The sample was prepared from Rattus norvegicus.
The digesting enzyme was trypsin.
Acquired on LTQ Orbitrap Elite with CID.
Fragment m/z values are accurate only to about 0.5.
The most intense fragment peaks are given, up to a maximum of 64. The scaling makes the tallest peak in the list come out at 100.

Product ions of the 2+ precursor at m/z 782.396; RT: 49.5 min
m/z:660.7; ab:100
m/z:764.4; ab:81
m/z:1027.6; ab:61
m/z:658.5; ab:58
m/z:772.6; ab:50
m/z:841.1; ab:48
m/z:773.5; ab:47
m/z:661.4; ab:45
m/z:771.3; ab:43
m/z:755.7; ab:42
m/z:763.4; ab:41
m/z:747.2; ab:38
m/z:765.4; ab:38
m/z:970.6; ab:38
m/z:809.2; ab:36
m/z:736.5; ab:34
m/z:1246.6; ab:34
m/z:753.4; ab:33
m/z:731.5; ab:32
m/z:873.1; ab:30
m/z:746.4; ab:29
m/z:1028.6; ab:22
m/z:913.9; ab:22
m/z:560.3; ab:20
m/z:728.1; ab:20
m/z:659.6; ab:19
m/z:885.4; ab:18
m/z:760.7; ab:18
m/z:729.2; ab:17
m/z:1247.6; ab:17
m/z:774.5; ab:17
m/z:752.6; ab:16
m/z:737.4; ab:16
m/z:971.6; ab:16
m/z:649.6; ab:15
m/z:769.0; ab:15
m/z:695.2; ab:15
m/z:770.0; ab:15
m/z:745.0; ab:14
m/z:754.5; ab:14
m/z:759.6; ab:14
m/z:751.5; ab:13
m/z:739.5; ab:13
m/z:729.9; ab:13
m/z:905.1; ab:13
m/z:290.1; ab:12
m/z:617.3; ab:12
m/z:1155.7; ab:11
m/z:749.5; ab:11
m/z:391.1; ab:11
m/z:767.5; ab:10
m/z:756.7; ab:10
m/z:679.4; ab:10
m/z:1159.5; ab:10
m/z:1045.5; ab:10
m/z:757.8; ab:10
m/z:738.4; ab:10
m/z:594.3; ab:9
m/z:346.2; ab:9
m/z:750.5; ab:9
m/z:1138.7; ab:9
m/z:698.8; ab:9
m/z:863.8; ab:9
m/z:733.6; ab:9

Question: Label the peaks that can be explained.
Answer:
m/z 346.2: y3+
m/z 560.3: y5+
m/z 873.1: y8+
m/z 970.6: y9+
m/z 1027.6: y10+
m/z 1155.7: y11+
m/z 658.5: y12++
m/z 594.3: b5+
m/z 1138.7: y11-NH3+
m/z 391.1: b3-H2O+
m/z 971.6: y9+ 13C
m/z 1028.6: y10+ 13C

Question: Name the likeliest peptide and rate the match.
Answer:
* FTC[Carbamidomethyl]QGPVDVTIQAK | 99%